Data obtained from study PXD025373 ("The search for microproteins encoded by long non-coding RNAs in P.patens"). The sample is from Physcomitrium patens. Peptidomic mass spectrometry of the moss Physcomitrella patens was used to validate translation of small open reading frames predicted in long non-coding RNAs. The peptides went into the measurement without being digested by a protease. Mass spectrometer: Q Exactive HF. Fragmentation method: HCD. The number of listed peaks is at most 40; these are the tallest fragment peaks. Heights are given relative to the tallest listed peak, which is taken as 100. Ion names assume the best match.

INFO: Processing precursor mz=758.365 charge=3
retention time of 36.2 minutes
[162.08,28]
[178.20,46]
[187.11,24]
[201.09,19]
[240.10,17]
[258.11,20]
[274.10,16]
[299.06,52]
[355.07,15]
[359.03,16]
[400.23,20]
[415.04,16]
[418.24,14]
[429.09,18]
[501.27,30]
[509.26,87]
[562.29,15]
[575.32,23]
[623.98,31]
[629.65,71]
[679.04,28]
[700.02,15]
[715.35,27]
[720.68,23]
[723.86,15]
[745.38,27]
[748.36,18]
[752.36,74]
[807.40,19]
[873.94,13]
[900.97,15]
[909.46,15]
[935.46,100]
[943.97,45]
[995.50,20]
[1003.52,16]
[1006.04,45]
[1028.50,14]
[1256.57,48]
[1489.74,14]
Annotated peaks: y8²⁺ (509.26) | y12²⁺ (723.86) | y16²⁺ (943.97) | y19³⁺ (720.68) | b2 (201.09) | b3 (258.11) | b12 (1256.57) | y12-NH3²⁺ (715.35) | y16-NH3²⁺ (935.46) | y18-NH3²⁺ (1028.50) | b3-H2O (240.10) | precursor-H2O³⁺ (752.36) | int. SGE (274.10)
Assignment: (+42.01)-ASGEPTLERSGEMRERPSLE
Probability correct: 90%
Mods: acetylation on the N-terminus; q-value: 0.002; Precursor neutral mass: 2272.073 Da